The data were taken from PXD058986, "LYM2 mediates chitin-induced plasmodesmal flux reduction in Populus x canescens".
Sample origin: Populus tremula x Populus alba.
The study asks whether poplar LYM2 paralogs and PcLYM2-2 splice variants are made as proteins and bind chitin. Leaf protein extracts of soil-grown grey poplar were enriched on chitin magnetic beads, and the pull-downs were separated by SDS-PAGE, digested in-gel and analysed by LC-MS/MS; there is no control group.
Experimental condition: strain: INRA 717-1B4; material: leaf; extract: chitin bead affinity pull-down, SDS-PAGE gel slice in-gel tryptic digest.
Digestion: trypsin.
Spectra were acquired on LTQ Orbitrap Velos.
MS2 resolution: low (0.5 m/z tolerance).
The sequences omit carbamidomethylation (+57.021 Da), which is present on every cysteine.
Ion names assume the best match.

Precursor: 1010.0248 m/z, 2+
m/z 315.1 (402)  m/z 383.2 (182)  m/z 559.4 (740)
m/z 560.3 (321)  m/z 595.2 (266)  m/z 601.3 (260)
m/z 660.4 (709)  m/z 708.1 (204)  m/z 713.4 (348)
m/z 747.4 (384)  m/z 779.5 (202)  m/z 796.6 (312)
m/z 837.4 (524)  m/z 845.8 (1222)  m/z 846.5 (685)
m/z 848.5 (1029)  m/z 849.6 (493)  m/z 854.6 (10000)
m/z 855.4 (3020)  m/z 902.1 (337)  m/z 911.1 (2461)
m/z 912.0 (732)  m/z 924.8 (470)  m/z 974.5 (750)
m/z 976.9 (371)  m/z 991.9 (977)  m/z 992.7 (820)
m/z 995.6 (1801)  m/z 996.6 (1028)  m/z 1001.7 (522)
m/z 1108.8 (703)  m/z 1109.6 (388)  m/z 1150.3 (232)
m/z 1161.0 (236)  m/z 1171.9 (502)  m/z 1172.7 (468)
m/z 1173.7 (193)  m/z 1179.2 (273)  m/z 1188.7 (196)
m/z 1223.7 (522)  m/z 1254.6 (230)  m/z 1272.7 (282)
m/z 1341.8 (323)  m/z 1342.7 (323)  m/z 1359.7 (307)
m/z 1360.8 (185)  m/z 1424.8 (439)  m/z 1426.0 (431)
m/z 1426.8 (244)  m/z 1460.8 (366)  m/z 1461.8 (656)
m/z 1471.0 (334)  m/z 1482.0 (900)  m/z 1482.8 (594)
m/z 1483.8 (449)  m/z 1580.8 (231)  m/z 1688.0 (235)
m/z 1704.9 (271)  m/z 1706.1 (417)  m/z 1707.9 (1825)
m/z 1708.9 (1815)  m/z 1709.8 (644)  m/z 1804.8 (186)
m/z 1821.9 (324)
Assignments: 315.1 is y3; 559.4 is y5; 560.3 is y5 isotope; 660.4 is y6; 747.4 is y7; 779.5 is b8-NH3; 796.6 is b8; 848.5 is y8; 849.6 is y8 isotope; 854.6 is y16^2; 911.1 is y17^2; 995.6 is y9; 996.6 is y9 isotope; 1108.8 is y10; 1109.6 is y10 isotope; 1223.7 is y11; 1254.6 is b12-H2O; 1272.7 is b12; 1341.8 is b13-H2O; 1342.7 is b13-NH3; 1359.7 is b13; 1360.8 is b13 isotope; 1424.8 is y13; 1426.0 is y13 isotope; 1460.8 is b14; 1482.0 is y14; 1482.8 is y14 isotope; 1688.0 is b16-NH3; 1704.9 is b16; 1707.9 is y16; 1708.9 is y16 isotope
Match: VVLPEGSNDIFTSTPFPAK
Confidence: high, 99%
Mods: none; Molecular formula: C93H143N21O29; Theoretical neutral mass: 2018.0361 Da; Error: -0.5 ppm; Explained intensity: 63%; Cleavages seen: 12 of 18; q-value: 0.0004; Measured neutral mass: 2018.035 Da; Stretches of unproven order: P4-E5, S7-N8, P15-F16, P17-K19